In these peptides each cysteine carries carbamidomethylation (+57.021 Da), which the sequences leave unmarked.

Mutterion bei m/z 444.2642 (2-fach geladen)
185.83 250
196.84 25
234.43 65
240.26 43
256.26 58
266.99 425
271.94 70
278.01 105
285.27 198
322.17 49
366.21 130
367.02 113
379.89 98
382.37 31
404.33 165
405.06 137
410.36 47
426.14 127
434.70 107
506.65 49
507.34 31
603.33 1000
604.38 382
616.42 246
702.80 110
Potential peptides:
1) GKVPPHPR 98%
Modified residues: none; Calculated mass: 886.5137 Da; Precursor mass error: +0.1 ppm; Share of listed intensity explained: 47%; Bonds covered: 4 of 7; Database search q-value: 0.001; Species: Homo sapiens; Order taken from the database: G1-V3, P7-R8
Peak annotations: 603.33 y5+ | 285.27 b3+ +GKV | 382.37 b4+ +P | 240.26 b5++ +P | 616.42 b6+ +H | 604.38 y5+ 13C

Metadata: The analysed material came from Homo sapiens. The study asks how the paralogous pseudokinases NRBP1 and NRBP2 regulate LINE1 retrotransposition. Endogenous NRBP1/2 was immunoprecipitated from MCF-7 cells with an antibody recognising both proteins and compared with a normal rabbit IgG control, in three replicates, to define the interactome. Experimental condition: strain: MCF-7; material: cells; extract: immunoprecipitate, in-gel trypsin digest. The protease here was trypsin. The fragment scans are low resolution (about ±0.5 m/z).